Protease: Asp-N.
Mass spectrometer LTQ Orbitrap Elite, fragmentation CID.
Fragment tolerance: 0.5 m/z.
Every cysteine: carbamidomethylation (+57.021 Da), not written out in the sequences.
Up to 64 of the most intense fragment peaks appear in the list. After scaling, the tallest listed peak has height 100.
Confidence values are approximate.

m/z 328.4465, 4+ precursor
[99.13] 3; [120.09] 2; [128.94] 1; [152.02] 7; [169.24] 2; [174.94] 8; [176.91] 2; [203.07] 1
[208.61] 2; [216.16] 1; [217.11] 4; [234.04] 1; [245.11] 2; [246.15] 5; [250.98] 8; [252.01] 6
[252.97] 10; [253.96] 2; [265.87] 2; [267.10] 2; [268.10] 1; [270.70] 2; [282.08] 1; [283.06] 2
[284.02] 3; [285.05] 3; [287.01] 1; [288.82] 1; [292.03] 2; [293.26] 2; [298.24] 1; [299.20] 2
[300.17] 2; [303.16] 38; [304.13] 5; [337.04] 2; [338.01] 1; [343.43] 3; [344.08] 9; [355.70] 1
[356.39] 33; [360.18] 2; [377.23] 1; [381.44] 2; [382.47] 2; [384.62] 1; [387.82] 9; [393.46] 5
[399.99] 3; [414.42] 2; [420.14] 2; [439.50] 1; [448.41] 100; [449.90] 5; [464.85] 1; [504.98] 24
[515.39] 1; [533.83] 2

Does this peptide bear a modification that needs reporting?
No modification to report.

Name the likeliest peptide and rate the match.
DTRVRPIGLGAR
Match confidence: 0.99

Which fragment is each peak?
y1 at 174.94; b2 at 217.11; y2 at 246.15; y3 at 303.16; b8++ at 448.41; b9++ at 504.98

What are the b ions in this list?
b2, b8 and b9.

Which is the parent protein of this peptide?
Probable aminomethyltransferase, mitochondrial (gcv1, O14110), residues 237 to 248.

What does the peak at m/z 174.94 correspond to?
m/z 174.94 is y1: the last residue (R), charge 1+.

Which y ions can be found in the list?
y1, y2 and y3.